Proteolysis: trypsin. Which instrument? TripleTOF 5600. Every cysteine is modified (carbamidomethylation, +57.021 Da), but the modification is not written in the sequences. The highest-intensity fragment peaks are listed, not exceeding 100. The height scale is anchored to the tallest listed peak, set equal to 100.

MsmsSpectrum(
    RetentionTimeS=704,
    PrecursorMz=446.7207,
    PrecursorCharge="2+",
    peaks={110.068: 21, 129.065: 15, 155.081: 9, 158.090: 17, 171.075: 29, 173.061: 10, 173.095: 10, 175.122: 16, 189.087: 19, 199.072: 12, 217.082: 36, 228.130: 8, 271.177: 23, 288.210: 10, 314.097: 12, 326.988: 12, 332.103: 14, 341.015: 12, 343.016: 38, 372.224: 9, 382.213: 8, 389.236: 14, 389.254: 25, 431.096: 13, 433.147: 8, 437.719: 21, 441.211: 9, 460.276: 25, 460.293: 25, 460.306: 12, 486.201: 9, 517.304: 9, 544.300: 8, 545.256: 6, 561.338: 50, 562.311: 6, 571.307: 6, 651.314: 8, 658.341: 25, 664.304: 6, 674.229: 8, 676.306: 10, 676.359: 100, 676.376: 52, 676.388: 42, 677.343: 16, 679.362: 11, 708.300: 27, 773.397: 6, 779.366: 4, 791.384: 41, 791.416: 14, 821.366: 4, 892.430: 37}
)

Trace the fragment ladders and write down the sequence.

The precursor ion at m/z 446.7207 carries charge 2+, so its neutral mass is 891.427 Da.

y series, C-terminal residue first, counted from water plus a proton (19.018):
y1 175.122: +156.104 = R
y2 288.210: +113.088 = L/I
y3 389.254: +101.044 = T
y4 460.293: +71.039 = A
y5 561.338: +101.045 = T
y6 676.359: +115.021 = D
y7 791.384: +115.025 = D
MH+ - last y ion: 101.05 = T

The b ladder begins at 1.007 (a proton) and is read from the N-terminus:
b2 217.082: +216.075 = possibly D + T, or E + S
b3 332.103: +115.021 = D
b4 433.147: +101.044 = T

Match: TDDTATLR, calculated mass 891.430 Da. The steps do not tell L from I, so the letters chosen there are not shown by the ladders.

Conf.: secure, 99%
Fragment matches: [(676.359, "y6"), (561.338, "y5"), (791.384, "y7"), (892.430, "prec"), (217.082, "b2"), (389.254, "y3"), (460.293, "y4"), (658.341, "y6-H2O"), (271.177, "y2-NH3"), (437.719, "prec-H2O²⁺"), (189.087, "a2"), (158.090, "y1-NH3"), (175.122, "y1"), (332.103, "b3"), (199.072, "b2-H2O"), (314.097, "b3-H2O"), (173.095, "internal TA"), (288.210, "y2"), (372.224, "y3-NH3"), (155.081, "internal TA-H2O"), (486.201, "b5-H2O"), (433.147, "b4"), (544.300, "y5-NH3"), (773.397, "y7-H2O")]